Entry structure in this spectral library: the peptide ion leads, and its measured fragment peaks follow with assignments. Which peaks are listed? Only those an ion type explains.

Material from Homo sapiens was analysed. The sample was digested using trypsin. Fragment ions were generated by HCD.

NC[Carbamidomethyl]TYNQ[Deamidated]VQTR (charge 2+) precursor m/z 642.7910
pk 1010.5015 1000 "y8"
pk 909.4481 935 "y7"
pk 746.3851 836 "y6"
pk 729.3606 175 "y6-NH3"
pk 632.3415 404 "y5"
pk 503.2965 567 "y4"
pk 404.2288 402 "y3"
pk 376.1330 80 "b3"
pk 358.1213 90 "b3-H2O"
pk 276.1687 329 "y2"
pk 275.0823 914 "b2"
pk 258.0558 275 "b2-NH3"
pk 247.0883 186 "a2"
pk 175.1201 718 "y1"
pk 158.0934 144 "y1-NH3"
pk 136.0770 249 "imm(Y)"
pk 133.0439 389 "imm(C(cam))"
Posterior probability: 98%

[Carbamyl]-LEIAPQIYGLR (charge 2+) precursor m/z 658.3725
pk 1159.6552 66 "y10"
pk 1030.6030 171 "y9"
pk 917.5198 430 "y8"
pk 846.4827 1000 "y7"
pk 829.4553 34 "y7-NH3"
pk 749.4296 81 "y6"
pk 732.4031 24 "y6-NH3"
pk 621.3719 85 "y5"
pk 508.2876 95 "y4"
pk 491.2611 42 "y4-NH3"
pk 423.7450 105 "y7++"
pk 415.2310 28 "y7-NH3++"
pk 399.2234 148 "b3"
pk 371.2284 47 "a3"
pk 345.2240 47 "y3"
pk 339.2022 75 "internal-PQI"
pk 286.1395 532 "b2"
pk 243.1338 134 "internal-EI"
pk 226.1186 135 "internal-PQ"
pk 215.1385 67 "internal-EI-CO"
pk 175.1189 89 "y1"
pk 157.0972 397 "b1"
pk 136.0759 25 "imm(Y)"
pk 129.1022 252 "a1"
Posterior probability: 99%

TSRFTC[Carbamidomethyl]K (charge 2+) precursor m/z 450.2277
pk 798.3943 118 "y6"
pk 781.3715 98 "y6-NH3"
pk 780.3867 57 "y6-H2O"
pk 753.3386 294 "b6"
pk 725.3412 249 "a6"
pk 711.3600 29 "y5"
pk 694.3391 85 "y5-NH3"
pk 593.3066 430 "b5"
pk 575.2962 162 "b5-H2O"
pk 565.3120 206 "a5"
pk 555.2623 105 "y4"
pk 492.2604 110 "b4"
pk 464.2620 102 "a4"
pk 441.2206 334 "parent-H2O++"
pk 408.1957 106 "y3"
pk 399.7034 104 "y6++"
pk 368.1659 29 "b6-H2O++"
pk 345.1900 199 "b3"
pk 328.1627 35 "b3-NH3"
pk 307.1451 261 "y2"
pk 297.1607 22 "b5++"
pk 290.1187 68 "y2-NH3"
pk 289.1345 82 "y2-H2O"
pk 288.1533 54 "b5-H2O++"
pk 189.0879 97 "b2"
pk 161.0932 135 "a2"
pk 147.1136 487 "y1"
pk 133.0439 260 "imm(C(cam))"
pk 130.0871 544 "y1-NH3"
pk 129.1031 1000 "y1-H2O"
pk 120.0819 74 "imm(F)"
pk 112.0879 62 "imm(R-NH3)"
Posterior probability: 99%